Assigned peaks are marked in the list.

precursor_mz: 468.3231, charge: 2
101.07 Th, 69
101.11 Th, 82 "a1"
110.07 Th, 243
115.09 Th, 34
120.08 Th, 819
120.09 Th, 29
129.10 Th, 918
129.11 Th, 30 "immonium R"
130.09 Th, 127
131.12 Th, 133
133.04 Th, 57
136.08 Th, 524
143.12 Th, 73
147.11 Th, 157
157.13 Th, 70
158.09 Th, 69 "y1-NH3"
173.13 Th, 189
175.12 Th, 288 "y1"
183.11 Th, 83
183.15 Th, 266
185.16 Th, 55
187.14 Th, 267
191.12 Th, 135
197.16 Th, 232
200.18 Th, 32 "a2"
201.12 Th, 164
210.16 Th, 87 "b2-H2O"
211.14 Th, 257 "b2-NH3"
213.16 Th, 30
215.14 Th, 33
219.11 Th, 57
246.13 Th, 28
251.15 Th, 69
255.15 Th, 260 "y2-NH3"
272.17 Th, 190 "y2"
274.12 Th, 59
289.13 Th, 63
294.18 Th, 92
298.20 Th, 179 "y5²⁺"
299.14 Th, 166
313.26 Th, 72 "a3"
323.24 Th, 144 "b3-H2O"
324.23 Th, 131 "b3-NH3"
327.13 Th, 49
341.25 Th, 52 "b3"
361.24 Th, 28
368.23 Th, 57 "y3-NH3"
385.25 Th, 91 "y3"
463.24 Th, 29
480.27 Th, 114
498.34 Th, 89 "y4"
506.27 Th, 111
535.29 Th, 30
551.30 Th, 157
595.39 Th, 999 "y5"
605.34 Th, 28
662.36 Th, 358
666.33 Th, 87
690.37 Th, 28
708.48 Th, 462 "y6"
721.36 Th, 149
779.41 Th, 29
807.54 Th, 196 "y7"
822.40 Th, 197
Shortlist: {"KVLPIIPR": "99%"}
PTMs: none
Elemental formula: C45H82N12O9
Theoretical neutral mass: 934.6328 Da
Precursor mass error: -1.2 ppm
Protein match: Coatomer subunit alpha (NCU10066, Q7S028)
Organism: Neurospora crassa

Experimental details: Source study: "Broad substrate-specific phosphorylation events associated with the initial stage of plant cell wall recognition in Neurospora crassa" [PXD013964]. This sample is of Neurospora crassa origin. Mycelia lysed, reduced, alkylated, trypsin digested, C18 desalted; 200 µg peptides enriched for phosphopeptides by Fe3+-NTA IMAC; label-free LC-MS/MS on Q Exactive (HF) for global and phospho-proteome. Cleaved with trypsin.